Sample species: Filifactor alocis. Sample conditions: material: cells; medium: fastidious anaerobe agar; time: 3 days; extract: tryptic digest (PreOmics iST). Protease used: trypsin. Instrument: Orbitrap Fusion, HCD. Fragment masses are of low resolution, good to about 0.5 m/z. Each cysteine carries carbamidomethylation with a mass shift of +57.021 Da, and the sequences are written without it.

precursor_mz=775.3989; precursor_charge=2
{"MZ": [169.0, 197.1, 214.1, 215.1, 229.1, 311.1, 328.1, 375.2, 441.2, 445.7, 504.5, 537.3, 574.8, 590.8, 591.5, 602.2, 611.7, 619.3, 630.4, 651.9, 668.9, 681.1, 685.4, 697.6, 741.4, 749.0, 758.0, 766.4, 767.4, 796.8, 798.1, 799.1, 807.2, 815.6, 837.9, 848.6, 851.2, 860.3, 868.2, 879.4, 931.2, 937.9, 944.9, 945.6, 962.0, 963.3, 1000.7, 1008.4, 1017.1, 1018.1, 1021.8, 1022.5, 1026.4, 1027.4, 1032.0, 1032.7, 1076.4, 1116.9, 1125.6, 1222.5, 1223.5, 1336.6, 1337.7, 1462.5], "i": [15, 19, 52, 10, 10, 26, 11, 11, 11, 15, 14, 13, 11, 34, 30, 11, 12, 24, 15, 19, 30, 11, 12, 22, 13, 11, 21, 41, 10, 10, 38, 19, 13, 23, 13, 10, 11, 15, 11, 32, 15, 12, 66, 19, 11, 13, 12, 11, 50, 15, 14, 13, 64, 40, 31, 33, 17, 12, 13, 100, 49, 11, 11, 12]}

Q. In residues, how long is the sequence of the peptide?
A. The peptide is 13 residues long.

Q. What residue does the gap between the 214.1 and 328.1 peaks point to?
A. The gap is 114.0, which matches asparagine (N), residue mass 114.0.

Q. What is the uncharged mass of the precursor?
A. 1548.783 Da, found by subtracting 1.00728 from the m/z and multiplying the difference by 2.

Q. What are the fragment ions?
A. 375.2 y3 +IDK | 619.3 y5 +DE | 879.4 y7 +LF | 1026.4 y8 +F | 1125.6 y9 +V | 1222.5 y10 +P | 611.7 y10++ | 1336.6 y11 +N | 668.9 y11++ | 214.1 b2 +VN | 328.1 b3 +N | 602.2 y5-NH3 | 1008.4 y8-H2O | 197.1 b2-NH3 | 311.1 b3-NH3 | 1027.4 y8 M+1 | 1223.5 y10 M+1 | 1337.7 y11 M+1

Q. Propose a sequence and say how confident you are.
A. VNNPVFLFDEIDK, probability 99%

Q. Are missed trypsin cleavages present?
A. No.

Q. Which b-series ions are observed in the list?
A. b2 and b3.